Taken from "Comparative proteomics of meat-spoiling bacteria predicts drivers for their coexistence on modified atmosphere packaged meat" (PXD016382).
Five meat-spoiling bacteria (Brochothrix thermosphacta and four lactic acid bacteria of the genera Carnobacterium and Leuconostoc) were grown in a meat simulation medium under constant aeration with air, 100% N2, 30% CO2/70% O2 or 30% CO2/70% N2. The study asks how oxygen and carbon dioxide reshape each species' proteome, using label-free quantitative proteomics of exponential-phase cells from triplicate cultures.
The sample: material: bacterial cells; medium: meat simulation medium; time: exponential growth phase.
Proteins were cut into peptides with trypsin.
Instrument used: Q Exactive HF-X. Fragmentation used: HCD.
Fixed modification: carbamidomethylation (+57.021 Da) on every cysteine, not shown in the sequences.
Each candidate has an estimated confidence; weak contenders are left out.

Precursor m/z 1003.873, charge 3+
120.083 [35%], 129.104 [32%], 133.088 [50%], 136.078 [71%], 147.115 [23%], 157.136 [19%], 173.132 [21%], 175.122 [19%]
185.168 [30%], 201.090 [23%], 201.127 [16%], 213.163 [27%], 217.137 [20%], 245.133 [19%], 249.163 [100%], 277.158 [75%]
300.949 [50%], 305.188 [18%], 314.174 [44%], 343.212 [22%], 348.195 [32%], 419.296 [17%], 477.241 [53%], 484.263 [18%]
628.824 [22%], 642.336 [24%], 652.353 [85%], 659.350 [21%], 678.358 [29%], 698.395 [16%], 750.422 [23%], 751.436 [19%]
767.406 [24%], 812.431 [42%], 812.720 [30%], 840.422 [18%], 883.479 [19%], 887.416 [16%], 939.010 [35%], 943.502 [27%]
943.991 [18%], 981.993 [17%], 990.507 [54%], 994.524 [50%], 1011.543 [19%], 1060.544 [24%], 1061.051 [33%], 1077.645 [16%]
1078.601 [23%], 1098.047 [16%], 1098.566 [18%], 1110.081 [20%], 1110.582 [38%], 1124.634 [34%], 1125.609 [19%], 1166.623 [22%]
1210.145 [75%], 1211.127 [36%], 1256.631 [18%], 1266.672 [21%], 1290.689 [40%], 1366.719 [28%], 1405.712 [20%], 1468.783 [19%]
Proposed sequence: RANIETSDIQQVIFGNVLQAGLGQNPAR
Probability: 0.90
Mods: none
Monoisotopic mass: 3008.5792 Da
Share of listed intensity explained: 22%
Backbone bonds with an ion: 11 of 27
Taxon: Carnobacterium divergens
Measured neutral mass: 3008.597 Da
Order taken from the database: R1-D8, I9-Q11, F14-V17, G21-L22, G23-N25, P26-A27
Annotated peaks:
120.083 [35%] "immonium F", 129.104 [32%] "?", 133.088 [50%] "?", 136.078 [71%] "?", 147.115 [23%] "?", 157.136 [19%] "?", 173.132 [21%] "?", 175.122 [19%] "y1"
185.168 [30%] "?", 201.090 [23%] "?", 201.127 [16%] "?", 213.163 [27%] "?", 217.137 [20%] "?", 245.133 [19%] "?", 249.163 [100%] "?", 277.158 [75%] "?"
300.949 [50%] "?", 305.188 [18%] "?", 314.174 [44%] "?", 343.212 [22%] "y3", 348.195 [32%] "?", 419.296 [17%] "?", 477.241 [53%] "?", 484.263 [18%] "?"
628.824 [22%] "b11++", 642.336 [24%] "y6", 652.353 [85%] "?", 659.350 [21%] "?", 678.358 [29%] "b12++", 698.395 [16%] "?", 750.422 [23%] "?", 751.436 [19%] "?"
767.406 [24%] "?", 812.431 [42%] "y8", 812.720 [30%] "?", 840.422 [18%] "?", 883.479 [19%] "y9", 887.416 [16%] "b8", 939.010 [35%] "?", 943.502 [27%] "b17++"
943.991 [18%] "?", 981.993 [17%] "?", 990.507 [54%] "?", 994.524 [50%] "y10-NH3", 1011.543 [19%] "y10", 1060.544 [24%] "?", 1061.051 [33%] "?", 1077.645 [16%] "?"
1078.601 [23%] "?", 1098.047 [16%] "?", 1098.566 [18%] "?", 1110.081 [20%] "?", 1110.582 [38%] "b10-H2O", 1124.634 [34%] "y11", 1125.609 [19%] "?", 1166.623 [22%] "?"
1210.145 [75%] "?", 1211.127 [36%] "?", 1256.631 [18%] "b11", 1266.672 [21%] "?", 1290.689 [40%] "?", 1366.719 [28%] "?", 1405.712 [20%] "?", 1468.783 [19%] "b13"
Further peaks fit a co-eluting peptide: YLAEISLVDQPFVKDPDQTVGQFLASK (3+), giving 147.12 y1 | 277.16 b2 | 348.20 b3 | 477.24 b4 | 750.42 y7 | 1078.60 y10 | 1405.71 y13